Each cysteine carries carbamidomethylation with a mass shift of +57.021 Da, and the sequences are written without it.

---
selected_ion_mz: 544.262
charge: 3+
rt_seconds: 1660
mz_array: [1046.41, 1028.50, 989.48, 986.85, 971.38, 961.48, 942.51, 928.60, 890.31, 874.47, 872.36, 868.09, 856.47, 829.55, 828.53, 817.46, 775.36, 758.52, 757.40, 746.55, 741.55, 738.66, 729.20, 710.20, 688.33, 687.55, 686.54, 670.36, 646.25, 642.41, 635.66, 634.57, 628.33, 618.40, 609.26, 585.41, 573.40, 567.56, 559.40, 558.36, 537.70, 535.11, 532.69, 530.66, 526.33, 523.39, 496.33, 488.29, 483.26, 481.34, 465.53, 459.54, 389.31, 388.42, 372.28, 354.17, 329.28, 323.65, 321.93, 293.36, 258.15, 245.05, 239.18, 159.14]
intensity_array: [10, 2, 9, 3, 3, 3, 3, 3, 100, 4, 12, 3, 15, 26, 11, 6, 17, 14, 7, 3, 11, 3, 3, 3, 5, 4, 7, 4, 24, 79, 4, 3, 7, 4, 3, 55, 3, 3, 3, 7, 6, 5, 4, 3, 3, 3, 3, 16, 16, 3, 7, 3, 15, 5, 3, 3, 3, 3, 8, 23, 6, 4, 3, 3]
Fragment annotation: 239.18 b2 | 258.15 y2-18 | 293.36 y5^2 | 323.65 b5^2 | 354.17 b3 | 372.28 y3-17 | 389.31 y3 | 483.26 b4 | 488.29 y4 | 585.41 y5 | 628.33 b5-18 | 642.41 y6 | 646.25 b5 | 741.55 y7 | 757.40 b6-18 | 775.36 b6 | 856.47 y8 | 872.36 b7-18 | 890.31 b7 | 971.38 b8-18 | 989.48 b8 | 1046.41 b9
Interpretation: HTDEYEDVGPVITR
Estimated confidence: almost certain, 99%
Modifications: none | Chemical formula: C70H107N19O26 | Explained intensity: 69% | Cleavages seen: 10 of 13 | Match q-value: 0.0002

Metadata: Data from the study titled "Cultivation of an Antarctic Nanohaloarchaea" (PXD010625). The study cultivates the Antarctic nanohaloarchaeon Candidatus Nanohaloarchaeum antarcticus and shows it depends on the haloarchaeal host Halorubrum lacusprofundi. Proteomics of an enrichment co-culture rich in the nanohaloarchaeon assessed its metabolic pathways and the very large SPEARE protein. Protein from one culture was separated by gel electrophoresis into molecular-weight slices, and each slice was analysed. The protein sample was treated with trypsin for digestion. Note that the instrument was Orbitrap Fusion Lumos. Fragment m/z values are accurate only to about 0.5.